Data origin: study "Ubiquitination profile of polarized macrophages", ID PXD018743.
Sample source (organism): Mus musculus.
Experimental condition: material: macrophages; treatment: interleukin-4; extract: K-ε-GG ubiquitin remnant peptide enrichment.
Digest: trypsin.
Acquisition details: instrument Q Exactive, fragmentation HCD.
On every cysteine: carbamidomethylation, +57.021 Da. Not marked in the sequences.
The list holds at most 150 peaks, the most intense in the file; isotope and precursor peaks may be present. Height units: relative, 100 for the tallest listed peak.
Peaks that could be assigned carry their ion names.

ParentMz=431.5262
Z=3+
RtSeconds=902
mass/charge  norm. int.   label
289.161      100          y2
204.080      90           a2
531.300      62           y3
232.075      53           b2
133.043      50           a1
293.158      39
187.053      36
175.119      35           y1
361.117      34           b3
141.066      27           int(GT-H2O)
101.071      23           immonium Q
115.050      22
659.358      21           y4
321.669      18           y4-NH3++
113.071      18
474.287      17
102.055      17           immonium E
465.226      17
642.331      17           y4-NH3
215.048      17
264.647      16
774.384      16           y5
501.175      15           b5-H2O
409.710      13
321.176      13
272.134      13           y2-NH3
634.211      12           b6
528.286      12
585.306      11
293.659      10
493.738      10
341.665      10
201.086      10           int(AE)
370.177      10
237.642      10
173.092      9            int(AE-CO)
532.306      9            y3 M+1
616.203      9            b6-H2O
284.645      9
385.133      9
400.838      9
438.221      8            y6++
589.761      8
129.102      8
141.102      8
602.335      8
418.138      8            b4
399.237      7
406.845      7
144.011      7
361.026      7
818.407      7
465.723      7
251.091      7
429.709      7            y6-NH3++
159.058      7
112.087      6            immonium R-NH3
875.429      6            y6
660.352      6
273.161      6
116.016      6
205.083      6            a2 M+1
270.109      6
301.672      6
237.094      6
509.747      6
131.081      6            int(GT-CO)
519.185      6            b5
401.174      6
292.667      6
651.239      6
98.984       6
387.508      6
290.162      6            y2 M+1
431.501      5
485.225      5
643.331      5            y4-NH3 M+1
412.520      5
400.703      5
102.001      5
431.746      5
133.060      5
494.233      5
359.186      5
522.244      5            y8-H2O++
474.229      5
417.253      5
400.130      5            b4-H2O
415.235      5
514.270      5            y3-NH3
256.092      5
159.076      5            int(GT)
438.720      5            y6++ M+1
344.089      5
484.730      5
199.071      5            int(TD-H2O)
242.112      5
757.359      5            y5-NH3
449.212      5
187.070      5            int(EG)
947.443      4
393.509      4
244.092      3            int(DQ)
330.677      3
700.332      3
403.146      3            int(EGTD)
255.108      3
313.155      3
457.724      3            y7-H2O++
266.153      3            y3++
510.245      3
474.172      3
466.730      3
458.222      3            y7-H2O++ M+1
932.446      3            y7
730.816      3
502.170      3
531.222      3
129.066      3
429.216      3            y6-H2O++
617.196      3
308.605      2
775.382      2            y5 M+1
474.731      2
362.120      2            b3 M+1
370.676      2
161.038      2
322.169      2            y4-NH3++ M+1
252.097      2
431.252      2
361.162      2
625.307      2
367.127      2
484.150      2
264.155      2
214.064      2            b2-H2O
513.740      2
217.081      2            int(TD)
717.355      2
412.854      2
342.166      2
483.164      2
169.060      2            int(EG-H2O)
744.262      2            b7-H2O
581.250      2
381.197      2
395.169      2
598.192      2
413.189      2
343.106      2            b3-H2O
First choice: CAEGTDQK[GG]NR
Match confidence: 99%
Calculated mass: 1291.5575 Da; Mass error: -0.6 ppm; Explained intensity: 55%; Species: Mus musculus; Observed mass: 1291.557 Da; Order not fixed by the main ion series: C1-A2